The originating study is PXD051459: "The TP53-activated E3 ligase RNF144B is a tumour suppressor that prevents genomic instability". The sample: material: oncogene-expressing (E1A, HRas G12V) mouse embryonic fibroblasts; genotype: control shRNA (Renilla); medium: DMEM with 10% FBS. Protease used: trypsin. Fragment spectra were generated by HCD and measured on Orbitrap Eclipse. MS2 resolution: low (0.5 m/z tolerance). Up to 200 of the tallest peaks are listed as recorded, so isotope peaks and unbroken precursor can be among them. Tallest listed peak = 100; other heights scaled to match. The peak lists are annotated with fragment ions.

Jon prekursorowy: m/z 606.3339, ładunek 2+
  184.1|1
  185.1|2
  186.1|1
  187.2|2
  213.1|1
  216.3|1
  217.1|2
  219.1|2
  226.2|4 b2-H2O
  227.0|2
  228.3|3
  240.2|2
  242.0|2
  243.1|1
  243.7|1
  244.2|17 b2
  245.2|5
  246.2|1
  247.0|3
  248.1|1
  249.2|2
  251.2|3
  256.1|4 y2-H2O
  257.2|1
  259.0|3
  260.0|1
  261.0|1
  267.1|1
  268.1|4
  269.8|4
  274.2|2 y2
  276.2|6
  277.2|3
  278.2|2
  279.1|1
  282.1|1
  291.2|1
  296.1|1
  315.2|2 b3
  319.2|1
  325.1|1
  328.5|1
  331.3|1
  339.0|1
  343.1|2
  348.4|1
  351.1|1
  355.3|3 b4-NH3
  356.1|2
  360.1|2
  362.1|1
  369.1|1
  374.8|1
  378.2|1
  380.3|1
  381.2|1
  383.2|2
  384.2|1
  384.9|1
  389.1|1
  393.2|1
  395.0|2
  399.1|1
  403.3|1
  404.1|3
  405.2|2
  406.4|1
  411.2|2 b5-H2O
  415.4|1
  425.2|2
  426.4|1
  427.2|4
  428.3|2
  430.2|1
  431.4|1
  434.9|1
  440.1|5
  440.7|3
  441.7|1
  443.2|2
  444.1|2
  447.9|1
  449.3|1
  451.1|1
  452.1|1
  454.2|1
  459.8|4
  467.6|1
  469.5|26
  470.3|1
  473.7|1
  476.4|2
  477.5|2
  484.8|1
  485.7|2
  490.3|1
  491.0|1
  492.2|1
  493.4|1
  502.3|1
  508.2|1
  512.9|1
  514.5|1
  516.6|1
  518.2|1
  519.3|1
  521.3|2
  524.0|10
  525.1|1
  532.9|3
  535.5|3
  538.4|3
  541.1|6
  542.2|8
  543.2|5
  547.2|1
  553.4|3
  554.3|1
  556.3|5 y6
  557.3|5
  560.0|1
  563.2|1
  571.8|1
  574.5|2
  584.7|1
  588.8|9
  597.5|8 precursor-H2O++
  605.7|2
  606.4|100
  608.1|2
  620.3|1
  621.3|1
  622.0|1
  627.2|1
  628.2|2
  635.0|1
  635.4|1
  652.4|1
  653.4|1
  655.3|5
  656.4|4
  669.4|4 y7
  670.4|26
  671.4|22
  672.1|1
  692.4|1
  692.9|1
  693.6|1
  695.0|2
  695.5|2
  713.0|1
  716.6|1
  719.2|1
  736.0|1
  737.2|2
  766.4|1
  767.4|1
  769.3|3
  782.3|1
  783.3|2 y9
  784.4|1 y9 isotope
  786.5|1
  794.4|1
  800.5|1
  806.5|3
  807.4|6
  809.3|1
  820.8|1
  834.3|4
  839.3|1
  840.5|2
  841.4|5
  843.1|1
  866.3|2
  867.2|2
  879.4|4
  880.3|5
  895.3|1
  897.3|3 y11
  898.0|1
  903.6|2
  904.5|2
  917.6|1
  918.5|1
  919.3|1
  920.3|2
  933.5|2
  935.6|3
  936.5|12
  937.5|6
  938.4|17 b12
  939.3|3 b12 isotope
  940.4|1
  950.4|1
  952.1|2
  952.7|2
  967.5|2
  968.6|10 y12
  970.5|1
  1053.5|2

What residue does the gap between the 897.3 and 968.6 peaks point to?
Subtraction gives 71.3, which matches the residue mass of alanine (A) (71.0).

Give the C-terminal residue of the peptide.
R, arginine.

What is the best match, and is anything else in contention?
RSAGGGGLPGAGVR
Confidence in the match: very likely
Alternative assignments: none found

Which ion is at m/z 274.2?
The ion y2 gives the peak at m/z 274.2; it corresponds to the last 2 residues (VR), charge 1+.